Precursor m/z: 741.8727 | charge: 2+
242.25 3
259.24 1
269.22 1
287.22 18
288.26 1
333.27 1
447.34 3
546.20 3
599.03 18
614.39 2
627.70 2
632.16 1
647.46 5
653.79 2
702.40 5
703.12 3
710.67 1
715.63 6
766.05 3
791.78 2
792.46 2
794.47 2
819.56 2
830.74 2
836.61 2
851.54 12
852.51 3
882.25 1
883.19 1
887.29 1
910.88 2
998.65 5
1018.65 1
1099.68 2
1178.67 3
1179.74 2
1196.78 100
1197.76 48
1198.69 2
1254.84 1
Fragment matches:
333.27: y2
447.34: y3
647.46: y5
794.47: y6
851.54: y7
998.65: y8
1196.78: y10
599.03: y10 2+
287.22: b2
836.61: b7
1178.67: y10-H2O
269.22: b2-H2O
614.39: b5-H2O
259.24: a2
852.51: y7 iso1
1197.76: y10 iso1
Leading candidate: (cam)-TQPTFGFTVNWK, 0.60
Observed mass: 1481.731 Da

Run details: Sample organism: Homo sapiens. BioID proximity biotinylation was used to map the in-cell neighbours of the invadopodia protein Tks5 in MDA-MB-231 breast cancer cells seeded on gelatin. Biotinylated proteins captured from cells expressing full-length Tks5-BirA*, PX-domain-deleted Tks5-BirA* (short form, not localized to invadopodia) or BirA* alone were compared by label-free quantification, with biological duplicates each injected three times. Conditions of this sample: strain: MDA-MB-231; material: cells; extract: avidin pulldown of biotinylated proteins. Proteins were digested with trypsin. Which instrument? LTQ Orbitrap Velos. Expect fragment mass errors of up to 0.5 m/z.